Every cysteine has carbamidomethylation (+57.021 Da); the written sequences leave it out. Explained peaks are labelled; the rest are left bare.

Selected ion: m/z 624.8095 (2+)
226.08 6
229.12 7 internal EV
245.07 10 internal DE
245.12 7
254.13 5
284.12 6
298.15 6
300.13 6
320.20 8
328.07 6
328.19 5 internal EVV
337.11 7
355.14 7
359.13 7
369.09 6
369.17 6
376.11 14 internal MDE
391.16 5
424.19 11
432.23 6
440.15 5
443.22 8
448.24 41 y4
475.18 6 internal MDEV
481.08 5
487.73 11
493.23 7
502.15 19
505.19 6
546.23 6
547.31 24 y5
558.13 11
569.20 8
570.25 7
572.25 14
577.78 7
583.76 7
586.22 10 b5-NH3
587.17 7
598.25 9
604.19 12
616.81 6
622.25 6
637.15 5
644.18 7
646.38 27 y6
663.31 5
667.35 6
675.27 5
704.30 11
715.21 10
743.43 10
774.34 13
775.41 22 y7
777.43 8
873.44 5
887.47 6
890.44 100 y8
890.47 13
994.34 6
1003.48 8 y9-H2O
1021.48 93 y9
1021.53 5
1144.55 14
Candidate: NLMDEVVEATK
How sure: 99%
Modifications: none
Chemical formula: C52H89N13O20S
Precursor mass error: -1.8 ppm
Intensity explained: 48%
Bond coverage: 6 of 10
Observed mass: 1247.604 Da
Stretches of unproven order: N1-L2, E8-K11

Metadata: Proteolytic enzyme: trypsin. Instrument = timsTOF Pro.